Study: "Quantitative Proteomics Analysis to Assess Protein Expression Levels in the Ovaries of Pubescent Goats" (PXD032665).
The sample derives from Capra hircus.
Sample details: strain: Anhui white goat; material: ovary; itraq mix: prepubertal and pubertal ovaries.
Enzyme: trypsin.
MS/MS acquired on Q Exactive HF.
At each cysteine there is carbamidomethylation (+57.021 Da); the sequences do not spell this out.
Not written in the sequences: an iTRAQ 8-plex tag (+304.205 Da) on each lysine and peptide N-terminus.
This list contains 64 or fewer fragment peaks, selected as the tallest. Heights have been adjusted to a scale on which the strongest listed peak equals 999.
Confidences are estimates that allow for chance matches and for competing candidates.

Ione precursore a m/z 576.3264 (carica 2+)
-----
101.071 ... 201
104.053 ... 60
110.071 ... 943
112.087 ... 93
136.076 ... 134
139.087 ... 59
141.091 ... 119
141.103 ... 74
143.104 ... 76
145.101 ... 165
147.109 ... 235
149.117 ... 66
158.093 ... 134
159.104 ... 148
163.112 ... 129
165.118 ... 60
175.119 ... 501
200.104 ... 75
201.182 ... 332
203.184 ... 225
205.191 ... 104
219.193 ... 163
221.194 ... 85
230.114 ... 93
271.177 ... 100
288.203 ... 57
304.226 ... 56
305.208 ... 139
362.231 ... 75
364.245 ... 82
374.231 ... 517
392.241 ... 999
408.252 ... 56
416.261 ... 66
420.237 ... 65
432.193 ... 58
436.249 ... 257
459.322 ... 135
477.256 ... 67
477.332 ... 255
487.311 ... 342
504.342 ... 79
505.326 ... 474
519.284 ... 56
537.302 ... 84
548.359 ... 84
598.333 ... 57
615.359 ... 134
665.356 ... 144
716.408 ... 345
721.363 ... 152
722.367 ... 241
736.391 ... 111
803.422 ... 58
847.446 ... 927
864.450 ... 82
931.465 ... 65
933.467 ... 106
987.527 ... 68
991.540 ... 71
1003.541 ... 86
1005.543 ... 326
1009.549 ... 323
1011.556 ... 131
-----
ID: MTQAQLR (0.99)
Formula: C41[13C]7H86N15[15N]O14S
Intensity explained: 21%
Cleavages seen: 6 of 6
Neutral mass: 1150.638 Da
Stretches of unproven order: none
Matched peaks: 175.119 (y1 +R); 288.203 (y2 +L); 416.261 (y3 +Q); 615.359 (y5 +QA); 716.408 (y6 +T); 436.249 (b1 +M); 537.302 (b2 +T); 665.356 (b3 +Q); 736.391 (b4 +A); 864.450 (b5 +Q); 158.093 (y1-NH3); 271.177 (y2-NH3); 598.333 (y5-NH3); 519.284 (b2-H2O); 408.252 (a1); 101.071 (Q immonium); 104.053 (M immonium); 112.087 (R-NH3 immonium)